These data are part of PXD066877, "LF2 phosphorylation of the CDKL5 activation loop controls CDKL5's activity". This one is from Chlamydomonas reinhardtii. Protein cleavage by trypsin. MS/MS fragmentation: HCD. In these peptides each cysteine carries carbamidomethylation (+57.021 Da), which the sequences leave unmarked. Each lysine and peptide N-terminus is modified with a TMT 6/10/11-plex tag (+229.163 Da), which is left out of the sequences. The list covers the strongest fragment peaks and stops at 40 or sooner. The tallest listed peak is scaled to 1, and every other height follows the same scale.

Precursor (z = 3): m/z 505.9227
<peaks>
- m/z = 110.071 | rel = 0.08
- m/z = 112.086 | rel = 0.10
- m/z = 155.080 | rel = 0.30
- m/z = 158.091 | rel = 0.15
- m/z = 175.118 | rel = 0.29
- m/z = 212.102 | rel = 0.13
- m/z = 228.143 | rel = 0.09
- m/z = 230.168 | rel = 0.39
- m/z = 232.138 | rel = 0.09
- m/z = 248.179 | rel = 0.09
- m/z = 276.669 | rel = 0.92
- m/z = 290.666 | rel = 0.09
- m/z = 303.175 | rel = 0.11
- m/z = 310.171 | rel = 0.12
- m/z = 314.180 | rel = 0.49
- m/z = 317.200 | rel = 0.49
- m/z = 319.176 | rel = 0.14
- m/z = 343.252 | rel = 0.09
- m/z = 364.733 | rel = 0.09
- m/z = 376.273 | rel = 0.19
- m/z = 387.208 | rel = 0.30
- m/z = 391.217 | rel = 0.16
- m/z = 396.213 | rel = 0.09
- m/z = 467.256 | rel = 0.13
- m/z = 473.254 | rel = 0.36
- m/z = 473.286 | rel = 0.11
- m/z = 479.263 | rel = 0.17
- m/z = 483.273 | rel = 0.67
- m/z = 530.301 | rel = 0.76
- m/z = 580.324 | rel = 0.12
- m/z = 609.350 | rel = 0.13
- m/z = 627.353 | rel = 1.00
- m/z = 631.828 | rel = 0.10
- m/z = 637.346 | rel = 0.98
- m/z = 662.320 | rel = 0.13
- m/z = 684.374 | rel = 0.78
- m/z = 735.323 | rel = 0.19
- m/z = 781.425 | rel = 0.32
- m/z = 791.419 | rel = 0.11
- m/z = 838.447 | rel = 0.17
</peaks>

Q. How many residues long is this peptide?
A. It contains 14 residues.

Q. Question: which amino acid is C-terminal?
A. Arginine, i.e. R.

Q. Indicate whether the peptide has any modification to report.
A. Yes, it has phosphorylation on S3.

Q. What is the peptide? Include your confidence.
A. SPS(ph)PGPGPGGLAGR
Est. probability: 0.98
Not ruled out: none in contention

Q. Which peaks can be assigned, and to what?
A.
m/z 627.353: y7
m/z 637.346: b5-H3PO4
m/z 684.374: y8
m/z 530.301: y6
m/z 483.273: b3-H3PO4
m/z 317.200: b1
m/z 314.180: y7^2+
m/z 230.168: intact tag
m/z 781.425: y9
m/z 155.080: int PG
m/z 175.118: y1
m/z 735.323: b5
m/z 838.447: y10
m/z 391.217: y9^2+
m/z 158.091: y1-NH3
m/z 212.102: int GPG
m/z 580.324: b4-H3PO4
m/z 791.419: b7-H3PO4
m/z 303.175: y3
m/z 112.086: immonium R-NH3
m/z 232.138: y2

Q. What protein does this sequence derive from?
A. Uncharacterized protein (CHLRE_03g206700v5, A0A2K3DZ22), residues 791 to 804.

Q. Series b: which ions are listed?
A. b1 and b5.